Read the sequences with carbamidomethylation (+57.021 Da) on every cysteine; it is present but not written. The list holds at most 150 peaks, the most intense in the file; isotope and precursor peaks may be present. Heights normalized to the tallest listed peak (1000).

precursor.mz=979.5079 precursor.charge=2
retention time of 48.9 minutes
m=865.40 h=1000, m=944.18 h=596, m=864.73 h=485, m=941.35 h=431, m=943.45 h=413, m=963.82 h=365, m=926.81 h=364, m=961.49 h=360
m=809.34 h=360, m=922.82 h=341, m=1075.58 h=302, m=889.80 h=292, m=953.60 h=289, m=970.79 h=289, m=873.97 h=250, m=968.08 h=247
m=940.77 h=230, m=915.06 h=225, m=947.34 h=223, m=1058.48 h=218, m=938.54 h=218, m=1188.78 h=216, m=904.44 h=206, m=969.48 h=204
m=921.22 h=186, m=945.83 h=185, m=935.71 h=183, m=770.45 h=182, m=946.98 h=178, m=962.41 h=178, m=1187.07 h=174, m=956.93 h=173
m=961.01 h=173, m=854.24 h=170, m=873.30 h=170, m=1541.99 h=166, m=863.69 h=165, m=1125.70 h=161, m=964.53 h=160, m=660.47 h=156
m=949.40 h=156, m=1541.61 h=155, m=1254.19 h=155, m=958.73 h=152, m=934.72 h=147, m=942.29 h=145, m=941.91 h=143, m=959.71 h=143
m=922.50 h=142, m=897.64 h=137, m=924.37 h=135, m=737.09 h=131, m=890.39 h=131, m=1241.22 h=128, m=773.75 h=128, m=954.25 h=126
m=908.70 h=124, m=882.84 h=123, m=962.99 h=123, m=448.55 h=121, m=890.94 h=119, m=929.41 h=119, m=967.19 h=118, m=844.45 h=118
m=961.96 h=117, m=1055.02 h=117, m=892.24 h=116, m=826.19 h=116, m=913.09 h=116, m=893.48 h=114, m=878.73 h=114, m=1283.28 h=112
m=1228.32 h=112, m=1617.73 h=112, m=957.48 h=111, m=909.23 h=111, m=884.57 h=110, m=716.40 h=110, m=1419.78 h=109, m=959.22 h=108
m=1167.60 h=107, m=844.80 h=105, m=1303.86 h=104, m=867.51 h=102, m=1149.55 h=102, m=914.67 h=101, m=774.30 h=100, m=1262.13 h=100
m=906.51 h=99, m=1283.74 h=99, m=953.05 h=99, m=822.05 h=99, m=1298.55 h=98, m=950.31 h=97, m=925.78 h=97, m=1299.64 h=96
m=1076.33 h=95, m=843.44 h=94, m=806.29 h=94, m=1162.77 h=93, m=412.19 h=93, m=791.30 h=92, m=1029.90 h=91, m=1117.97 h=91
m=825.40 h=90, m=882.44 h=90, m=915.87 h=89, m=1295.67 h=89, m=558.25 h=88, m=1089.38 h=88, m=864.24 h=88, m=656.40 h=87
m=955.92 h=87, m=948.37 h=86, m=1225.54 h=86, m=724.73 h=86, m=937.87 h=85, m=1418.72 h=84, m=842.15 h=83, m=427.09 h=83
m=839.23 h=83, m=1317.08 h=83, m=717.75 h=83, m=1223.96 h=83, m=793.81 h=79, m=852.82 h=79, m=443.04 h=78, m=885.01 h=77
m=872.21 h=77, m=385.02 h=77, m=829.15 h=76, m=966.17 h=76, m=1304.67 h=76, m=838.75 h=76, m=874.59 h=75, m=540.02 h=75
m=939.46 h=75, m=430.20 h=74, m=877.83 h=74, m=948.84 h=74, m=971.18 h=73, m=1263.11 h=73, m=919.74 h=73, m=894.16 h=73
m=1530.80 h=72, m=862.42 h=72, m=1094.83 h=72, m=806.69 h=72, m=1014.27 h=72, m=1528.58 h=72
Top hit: VLQAQDDIVNAMKDQAAK
Match probability: 0.99
Other possibilities: none
Modifications: none | Molecular formula: C82H140N24O29S | Error: +3.8 ppm | Residues the ladder does not order: V1-Q3, V9-N10, K13-K18
Identified fragments:
660.47	y6
791.30	y7
862.42	y8
1075.58	y10
1188.78	y11
1303.86	y12
1418.72	y13
1617.73	y15
809.34	y15++
412.19	b4
770.45	b7
1167.60	b11
1298.55	b12
865.40	b8-H2O
964.53	b9-H2O
1149.55	b11-H2O
970.79	precursor-H2O++
1299.64	b12 isotope
1304.67	y12 isotope

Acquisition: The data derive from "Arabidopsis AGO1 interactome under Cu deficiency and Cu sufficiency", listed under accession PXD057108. The sample is from Arabidopsis thaliana. Sample conditions: strain: Col-0; material: seedlings; time: 12 days growth; extract: Strep-Tactin affinity purification of TST-AGO1 complexes. Enzymatic digestion was performed using trypsin. For these measurements the instrument was Orbitrap Fusion and fragmentation was done by CID. The fragment scans are low resolution (about ±0.5 m/z).